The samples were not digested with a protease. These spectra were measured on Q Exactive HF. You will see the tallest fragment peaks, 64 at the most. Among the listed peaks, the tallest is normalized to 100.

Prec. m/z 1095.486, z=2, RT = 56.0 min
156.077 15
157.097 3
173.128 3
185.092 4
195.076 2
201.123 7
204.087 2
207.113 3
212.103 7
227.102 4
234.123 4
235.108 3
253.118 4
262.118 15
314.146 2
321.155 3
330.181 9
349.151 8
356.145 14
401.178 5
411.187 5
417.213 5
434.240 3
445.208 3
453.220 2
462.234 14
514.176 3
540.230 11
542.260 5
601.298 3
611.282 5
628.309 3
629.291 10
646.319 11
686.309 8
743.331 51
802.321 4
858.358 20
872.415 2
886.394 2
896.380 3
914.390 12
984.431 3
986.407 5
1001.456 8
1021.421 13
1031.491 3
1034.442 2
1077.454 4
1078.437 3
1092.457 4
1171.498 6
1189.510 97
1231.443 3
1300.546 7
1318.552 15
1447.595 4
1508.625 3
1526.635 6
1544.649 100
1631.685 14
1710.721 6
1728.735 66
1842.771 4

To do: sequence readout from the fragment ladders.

The precursor's neutral mass is 2188.957 Da, given m/z 1095.486 and charge 2+.

Stepping through the y ions from the C-terminus, beginning from water plus a proton (19.018):
y1 156.077: +137.059 = H
y3 314.146: +158.069 = possibly A + S, or G + T
y4 401.178: +87.032 = S
y 686.309: +285.131 = possibly E + R, or V + W
y 743.331: +57.022 = G
y 858.358: +115.027 = D
y 1021.421: +163.063 = Y
y 1092.457: +71.036 = A
y 1189.510: +97.053 = P
y 1318.552: +129.042 = E
y 1447.595: +129.043 = E
y 1544.649: +97.054 = P
y 1631.685: +87.036 = S
y 1728.735: +97.050 = P
y 1842.771: +114.036 = N
From the last y ion to the whole peptide (MH+): 347.19 = a gap that this step does not resolve

b series read N-terminus first; origin at a proton (1.007):
b2 201.123: +200.116 = possibly L/I + S, or T + V
b4 462.234: +261.111 = possibly F + N
b6 646.319: +184.085 = possibly P + S
b8 872.415: +226.096 = possibly E + P
b9 1001.456: +129.041 = E

Between the cleavages of b 201.123 and y 1842.771, by the precursor mass: 147.08 = F

That gives [gap 200.116]FNPSPEEPAYDG[gap 285.131]S[gap 158.069]H; these steps do not settle the rest.

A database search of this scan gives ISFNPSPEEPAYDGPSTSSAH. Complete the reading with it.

200.116: IS, 200.116 by calculation
285.131: PST, 285.132 by calculation
158.069: SA, 158.069 by calculation
The peptide's calculated mass is 2188.955 Da.

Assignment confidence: high, 99%
Annotated peaks:
ion	m/z
y1 +H	156.077
y3 +SA	314.146
y4 +S	401.178
y7 +PST	686.309
y8 +G	743.331
y9 +D	858.358
y10 +Y	1021.421
y11 +A	1092.457
y12 +P	1189.510
y13 +E	1318.552
y14 +E	1447.595
y15 +P	1544.649
y16 +S	1631.685
y17 +P	1728.735
y18 +N	1842.771
b2 +IS	201.123
b4 +FN	462.234
b6 +PS	646.319
b8 +PE	872.415
b9 +E	1001.456
y12-18	1171.498
y13-18	1300.546
y15-18	1526.635
y17-18	1710.721
b3-18	330.181
b4-17	445.208
b5-17	542.260
b6-18	628.309
b6-17	629.291
b9-17	984.431
a2	173.128
a4	434.240
internal-PS-28	157.097
internal-PS	185.092
internal-SF-28	207.113
internal-NP	212.103
internal-PE	227.102
internal-FN-28	234.123
internal-SF	235.108
internal-FN	262.118
internal-SFN	349.151
internal-PEE	356.145
internal-PSPE	411.187
internal-PSPEE	540.230